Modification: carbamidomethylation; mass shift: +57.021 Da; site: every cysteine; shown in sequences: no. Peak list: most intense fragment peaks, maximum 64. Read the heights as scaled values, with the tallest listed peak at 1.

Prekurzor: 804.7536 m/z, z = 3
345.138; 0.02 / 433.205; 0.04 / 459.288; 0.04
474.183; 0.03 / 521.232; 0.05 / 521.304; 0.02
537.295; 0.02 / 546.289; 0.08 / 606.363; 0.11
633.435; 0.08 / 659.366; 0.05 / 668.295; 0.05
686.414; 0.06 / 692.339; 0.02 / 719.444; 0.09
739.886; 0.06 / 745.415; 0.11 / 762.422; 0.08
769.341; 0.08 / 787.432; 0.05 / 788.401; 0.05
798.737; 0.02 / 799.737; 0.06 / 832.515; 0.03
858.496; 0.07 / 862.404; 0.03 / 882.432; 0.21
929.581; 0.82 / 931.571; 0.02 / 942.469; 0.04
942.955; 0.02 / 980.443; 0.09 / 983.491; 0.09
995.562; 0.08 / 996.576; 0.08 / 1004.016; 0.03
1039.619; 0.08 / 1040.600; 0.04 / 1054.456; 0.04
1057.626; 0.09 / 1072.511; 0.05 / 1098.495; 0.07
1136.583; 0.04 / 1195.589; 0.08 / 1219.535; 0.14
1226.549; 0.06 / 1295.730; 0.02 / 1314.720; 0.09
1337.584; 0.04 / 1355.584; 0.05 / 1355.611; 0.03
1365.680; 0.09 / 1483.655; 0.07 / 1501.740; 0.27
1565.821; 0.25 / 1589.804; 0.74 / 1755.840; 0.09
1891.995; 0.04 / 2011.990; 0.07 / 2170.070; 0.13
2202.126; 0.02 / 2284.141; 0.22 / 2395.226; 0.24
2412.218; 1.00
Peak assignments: 345.138 internal-TDQ; 433.205 b7-17^2; 459.288 y4; 521.232 b4; 606.363 y5; 668.295 b5; 686.414 internal-PLLFSK; 719.444 y6; 769.341 b6; 798.737 precursor-18^3; 832.515 y7; 882.432 b7; 929.581 y8; 983.491 b8; 1004.016 y17^2; 1039.619 y9-18; 1040.600 y9-17; 1057.626 y9; 1098.495 b9; 1226.549 b10; 1314.720 y11; 1337.584 b11-18; 1355.611 b11; 1483.655 b12; 1891.995 y16; 2170.070 y18; 2284.141 y19; 2412.218 precursor
Potential peptides:
* KNYDFTITDQEQPLLFSKPK	99%
Formula: C111H170N26O34 | Calculated mass: 2411.2373 Da | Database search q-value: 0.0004 | Measured neutral mass: 2411.239 Da | Order taken from the database: S17-K20

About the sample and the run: Sample: Nematostella vectensis. The sample was digested using trypsin. Instrument | Q Exactive. The software merged each recognised isotope cluster into one peak at charge 1.